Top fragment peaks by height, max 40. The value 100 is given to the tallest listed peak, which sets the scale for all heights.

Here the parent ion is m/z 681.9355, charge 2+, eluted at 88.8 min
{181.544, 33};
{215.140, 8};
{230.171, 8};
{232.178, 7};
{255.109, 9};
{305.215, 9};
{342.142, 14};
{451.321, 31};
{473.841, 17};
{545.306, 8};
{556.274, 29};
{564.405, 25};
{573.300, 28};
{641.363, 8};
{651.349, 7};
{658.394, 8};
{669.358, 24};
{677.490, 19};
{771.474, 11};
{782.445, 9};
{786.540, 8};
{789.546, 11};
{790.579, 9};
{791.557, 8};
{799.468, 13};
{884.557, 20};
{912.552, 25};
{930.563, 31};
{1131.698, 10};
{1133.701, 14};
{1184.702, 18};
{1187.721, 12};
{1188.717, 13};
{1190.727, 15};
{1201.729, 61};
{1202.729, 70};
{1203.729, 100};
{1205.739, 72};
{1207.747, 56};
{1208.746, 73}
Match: ITSDRLLIK(tmtpro)
How sure: 99%
Modifications: a TMTpro tag on K9 | Monoisotopic mass: 1361.8567 Da | Share of listed intensity explained: 30% | Cleavages seen: 6 of 8 | Residues the ladder does not order: I1-T2, S3-D4
Fragment matches:
{181.544, 33} unknown;
{215.140, 8} b2;
{230.171, 8} unknown;
{232.178, 7} unknown;
{255.109, 9} unknown;
{305.215, 9} cleaved tag;
{342.142, 14} unknown;
{451.321, 31} y1;
{473.841, 17} y5^2;
{545.306, 8} a5;
{556.274, 29} b5-NH3;
{564.405, 25} y2;
{573.300, 28} b5;
{641.363, 8} unknown;
{651.349, 7} unknown;
{658.394, 8} unknown;
{669.358, 24} b6-NH3;
{677.490, 19} y3;
{771.474, 11} a7;
{782.445, 9} b7-NH3;
{786.540, 8} unknown;
{789.546, 11} unknown;
{790.579, 9} y4;
{791.557, 8} unknown;
{799.468, 13} b7;
{884.557, 20} a8;
{912.552, 25} b8;
{930.563, 31} unknown;
{1131.698, 10} unknown;
{1133.701, 14} unknown;
{1184.702, 18} unknown;
{1187.721, 12} unknown;
{1188.717, 13} unknown;
{1190.727, 15} unknown;
{1201.729, 61} unknown;
{1202.729, 70} unknown;
{1203.729, 100} unknown;
{1205.739, 72} unknown;
{1207.747, 56} unknown;
{1208.746, 73} unknown

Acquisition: Sample source (organism): Mus musculus. Sample details: strain: Ts65Dn x B6C3F1 offspring; material: cerebral cortex synaptic fraction; extract: Triton-insoluble synaptic fraction. The proteins were cleaved with trypsin. The measurements were made on Orbitrap Fusion.